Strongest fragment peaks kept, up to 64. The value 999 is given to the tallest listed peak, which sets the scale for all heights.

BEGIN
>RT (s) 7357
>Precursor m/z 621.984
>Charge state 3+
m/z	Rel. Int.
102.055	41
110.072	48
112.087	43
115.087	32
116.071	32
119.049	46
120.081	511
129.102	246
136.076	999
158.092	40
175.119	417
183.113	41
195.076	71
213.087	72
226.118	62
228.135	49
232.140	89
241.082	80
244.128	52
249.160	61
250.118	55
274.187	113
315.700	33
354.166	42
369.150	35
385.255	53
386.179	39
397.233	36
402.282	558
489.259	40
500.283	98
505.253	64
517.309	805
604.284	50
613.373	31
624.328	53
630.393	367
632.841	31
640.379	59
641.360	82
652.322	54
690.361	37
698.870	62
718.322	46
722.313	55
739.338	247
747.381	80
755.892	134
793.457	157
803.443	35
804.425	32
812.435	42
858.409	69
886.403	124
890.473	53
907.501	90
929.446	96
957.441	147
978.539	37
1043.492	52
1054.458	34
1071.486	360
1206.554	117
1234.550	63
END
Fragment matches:
immonium E: 102.055
immonium R-NH3: 112.087
immonium F: 120.081
immonium Y: 136.076
y1-NH3: 158.092
y1: 175.119
a2: 213.087
int LN: 228.135
b2: 241.082
int DK: 244.128
y2: 274.187
y5^2: 315.700
b3: 354.166
y3-NH3: 385.255
int NDR: 386.179
y6^2: 397.233
y3: 402.282
int RFAN: 489.259
y4-NH3: 500.283
y4: 517.309
y5-NH3: 613.373
y5: 630.393
y10-NH3^2: 632.841
y10^2: 641.360
y11-NH3^2: 690.361
y11^2: 698.870
b6-NH3: 722.313
b6: 739.338
y12-NH3^2: 747.381
y12^2: 755.892
y6: 793.457
y13^2: 812.435
a7: 858.409
b7: 886.403
y7-NH3: 890.473
y7: 907.501
a8: 929.446
b8: 957.441
y8: 978.539
a9: 1043.492
b9-NH3: 1054.458
b9: 1071.486
a10: 1206.554
b10: 1234.550
Ranked matches: {"[Gln->pyro-Glu]-QELNDRFANYIDKVR": "99%"}
Modified residues: cyclisation to pyroglutamate on the N-terminus
Explained intensity: 85%
Taxon: Homo sapiens
Neutral mass: 1862.930 Da

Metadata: The material is from Homo sapiens. Sample details: material: peripheral blood mononuclear cells; treatment: untreated control; extract: nuclear proteins; method: Q Exactive LC-MS/MS. The fragments were produced by HCD.